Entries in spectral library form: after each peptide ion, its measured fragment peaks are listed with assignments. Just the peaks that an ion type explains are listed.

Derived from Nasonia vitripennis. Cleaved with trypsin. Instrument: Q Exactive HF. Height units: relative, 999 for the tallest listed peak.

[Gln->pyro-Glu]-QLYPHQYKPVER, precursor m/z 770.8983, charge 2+
- 110.07,91 immonium H
- 129.11,22 immonium R
- 136.08,306 immonium Y
- 175.12,402 y1
- 197.13,23 a2
- 207.12,148 int PH-CO
- 235.12,286 int PH
- 304.16,22 y2
- 363.18,135 int PHQ
- 460.25,22 y7++
- 483.25,43 y4-NH3
- 500.28,519 y4
- 526.24,27 int YPHQ
- 528.78,237 y8++
- 568.80,104 y9-NH3++
- 577.31,999 y9++
- 594.30,148 a5
- 622.30,235 b5
- 628.38,234 y5
- 654.34,48 int PHQYK
- 658.84,91 y10++
- 750.35,250 b6
- 761.90,89 precursor-H2O++
- 762.38,261 precursor-NH3++
- 791.44,520 y6
- 901.49,60 y7-H2O
- 913.42,124 b7
- 919.50,497 y7
- 1041.51,99 b8
- 1056.55,178 y8
- 1366.67,80 b11
Probability: 99%

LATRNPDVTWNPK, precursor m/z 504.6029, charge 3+
- 129.10,999 y1-H2O
- 130.09,214 y1-NH3
- 147.11,490 y1
- 157.13,598 a2
- 159.09,160 immonium W
- 185.13,295 b2
- 226.15,218 y2-H2O
- 244.17,934 y2
- 341.18,144 y3-NH3
- 358.21,222 y3
- 375.70,164 b7-H2O++
- 384.70,102 b7++
- 538.31,85 b5-H2O
- 544.29,236 y4
- 556.32,255 b5
- 645.33,538 y5
- 655.83,94 y11-NH3++
- 664.34,591 y11++
- 690.85,88 y12-H2O++
- 691.35,140 y12-NH3++
- 699.86,590 y12++
- 744.40,290 y6
- 751.38,111 b7-NH3
Probability: 99%